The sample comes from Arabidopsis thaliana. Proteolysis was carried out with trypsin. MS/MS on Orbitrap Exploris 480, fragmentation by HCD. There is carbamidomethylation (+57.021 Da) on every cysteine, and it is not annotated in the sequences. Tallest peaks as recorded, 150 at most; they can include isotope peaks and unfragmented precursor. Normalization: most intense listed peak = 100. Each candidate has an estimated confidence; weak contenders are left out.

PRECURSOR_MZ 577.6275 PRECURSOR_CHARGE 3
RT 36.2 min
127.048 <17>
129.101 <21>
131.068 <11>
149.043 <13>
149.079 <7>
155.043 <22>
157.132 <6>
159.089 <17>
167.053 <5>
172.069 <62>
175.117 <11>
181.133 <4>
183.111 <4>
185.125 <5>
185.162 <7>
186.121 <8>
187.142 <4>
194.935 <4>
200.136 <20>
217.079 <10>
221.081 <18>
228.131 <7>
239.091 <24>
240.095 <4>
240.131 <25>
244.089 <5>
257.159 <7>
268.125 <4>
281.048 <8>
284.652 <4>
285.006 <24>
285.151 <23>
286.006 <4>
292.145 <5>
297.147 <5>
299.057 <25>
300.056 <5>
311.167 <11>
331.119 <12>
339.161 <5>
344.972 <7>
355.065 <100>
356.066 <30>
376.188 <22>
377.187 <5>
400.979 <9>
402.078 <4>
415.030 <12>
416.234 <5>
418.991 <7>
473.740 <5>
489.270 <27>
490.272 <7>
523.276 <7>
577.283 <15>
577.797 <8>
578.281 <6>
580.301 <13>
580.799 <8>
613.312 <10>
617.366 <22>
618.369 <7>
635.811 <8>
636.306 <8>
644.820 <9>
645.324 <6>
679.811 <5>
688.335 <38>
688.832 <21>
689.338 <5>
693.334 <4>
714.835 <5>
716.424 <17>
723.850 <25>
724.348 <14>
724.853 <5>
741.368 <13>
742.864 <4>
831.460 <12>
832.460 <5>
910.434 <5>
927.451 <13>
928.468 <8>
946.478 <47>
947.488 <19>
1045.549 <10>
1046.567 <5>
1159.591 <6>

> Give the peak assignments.
175.117 y1; 376.188 y3; 489.270 y4; 617.366 y5; 716.424 y6; 831.460 y7; 416.234 y7++; 946.478 y8; 473.740 y8++; 1045.549 y9; 523.276 y9++; 1159.591 y10; 580.301 y10++; 644.820 y11++; 688.335 y12++; 723.850 y13++; 172.069 b2; 285.151 b3; 928.468 y8-H2O; 635.811 y11-H2O++; 679.811 y12-NH3++; 714.835 y13-H2O++; 155.043 b2-NH3; 268.125 b3-NH3; 339.161 b4-NH3; 257.159 a3; 157.132 internal-LA-CO; 185.125 internal-LA; 200.136 internal-NL-CO; 217.079 internal-SE; 228.131 internal-NL; 244.089 internal-EN; 331.119 internal-SEN; 490.272 y4 isotope; 580.799 y10++ isotope; 618.369 y5 isotope; 645.324 y11++ isotope; 688.832 y12++ isotope; 689.338 y12++ 2nd isotope; 724.348 y13++ isotope; 724.853 y13++ 2nd isotope; 832.460 y7 isotope; 947.488 y8 isotope

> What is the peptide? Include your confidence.
GNLASENVDDVKISNR
Conf.: near certain, 99%
Not ruled out: none in contention

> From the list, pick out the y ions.
y1, y3, y4, y5, y6, y7, y8, y9, y10, y11, y12 and y13.

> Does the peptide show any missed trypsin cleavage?
1 missed, following K12.

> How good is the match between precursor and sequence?
From the calculated m/z, 577.6271, an error of +0.7 ppm follows.